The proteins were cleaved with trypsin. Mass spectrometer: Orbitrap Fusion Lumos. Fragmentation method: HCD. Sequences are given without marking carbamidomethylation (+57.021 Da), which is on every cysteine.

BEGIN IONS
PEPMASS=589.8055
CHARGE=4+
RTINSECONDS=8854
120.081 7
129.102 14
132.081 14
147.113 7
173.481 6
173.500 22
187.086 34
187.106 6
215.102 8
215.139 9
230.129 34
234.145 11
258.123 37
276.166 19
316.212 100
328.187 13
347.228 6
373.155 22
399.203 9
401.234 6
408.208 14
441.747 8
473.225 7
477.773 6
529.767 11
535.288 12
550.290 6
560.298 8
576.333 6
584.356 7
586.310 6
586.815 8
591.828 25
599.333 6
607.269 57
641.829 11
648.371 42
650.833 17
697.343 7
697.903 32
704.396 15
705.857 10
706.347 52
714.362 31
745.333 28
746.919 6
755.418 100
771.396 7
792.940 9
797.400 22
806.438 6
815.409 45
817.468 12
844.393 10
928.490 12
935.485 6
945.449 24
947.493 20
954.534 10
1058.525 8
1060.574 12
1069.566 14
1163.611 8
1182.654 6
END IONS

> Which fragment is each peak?
147.113 is y_1, 745.333 is y_6, 844.393 is y_7, 945.449 is y_8, 473.225 is y_8^2+, 1058.525 is y_9, 529.767 is y_9^2+, 586.310 is y_10^2+, 650.833 is y_11^2+, 771.396 is y_13^2+, 401.234 is b_3, 599.333 is b_5, 714.362 is b_6, 815.409 is b_7, 408.208 is b_7^2+, 928.490 is b_8, 806.438 is b_14^2+, 129.102 is y_1-H2O, 641.829 is y_11-H2O^2+, 705.857 is y_12-H2O^2+, 706.347 is y_12-NH3^2+, 697.343 is b_6-NH3, 797.400 is b_7-H2O, 399.203 is b_7-H2O^2+, 586.815 is y_10^2+ M+1

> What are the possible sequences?
#1 MRLPTDTLQELLTVHTACEK 0.99

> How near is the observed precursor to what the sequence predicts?
With a calculated m/z of 589.8054, the error comes to +0.1 ppm.

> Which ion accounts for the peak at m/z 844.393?
The peak at m/z 844.393 belongs to y_7, i.e. the last 7 residues (VHTACEK), charge 1+.

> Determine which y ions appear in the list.
y1, y6, y7, y8, y9, y10, y11 and y13.